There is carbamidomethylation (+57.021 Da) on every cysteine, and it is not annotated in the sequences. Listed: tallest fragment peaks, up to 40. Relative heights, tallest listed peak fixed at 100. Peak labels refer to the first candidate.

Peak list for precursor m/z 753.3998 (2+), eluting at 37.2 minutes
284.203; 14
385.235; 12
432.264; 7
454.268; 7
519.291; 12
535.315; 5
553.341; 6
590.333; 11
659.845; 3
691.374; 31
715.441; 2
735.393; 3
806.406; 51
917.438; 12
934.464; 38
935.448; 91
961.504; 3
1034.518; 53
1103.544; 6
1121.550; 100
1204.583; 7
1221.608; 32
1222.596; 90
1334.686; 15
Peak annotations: 519.291 (y5); 590.333 (y6); 691.374 (y7); 806.406 (y8); 935.448 (y9); 1034.518 (y10); 1121.550 (y11); 1222.596 (y12); 917.438 (y9-H2O); 1103.544 (y11-H2O); 1204.583 (y12-H2O); 454.268 (b5-H2O); 553.341 (b6-H2O)
Suggested sequence: GLLTSVQ(+0.98)DTASSVAR
Confidence in the match: 99%
PTMs: deamidation on Q7; Calculated mass: 1504.7733 Da; Bond coverage: 8 of 14; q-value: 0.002; Precursor neutral mass: 1504.785 Da; Order not shown by the fragments: G1-L3, S11-R15

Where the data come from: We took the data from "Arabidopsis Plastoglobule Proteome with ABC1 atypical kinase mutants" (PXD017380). The sample was prepared from Arabidopsis thaliana. Experimental condition: strain: Col-0; time: 2.5 weeks growth; medium: soil, 16 hour photoperiod. Proteolysis: trypsin. Analysis was carried out on Q Exactive.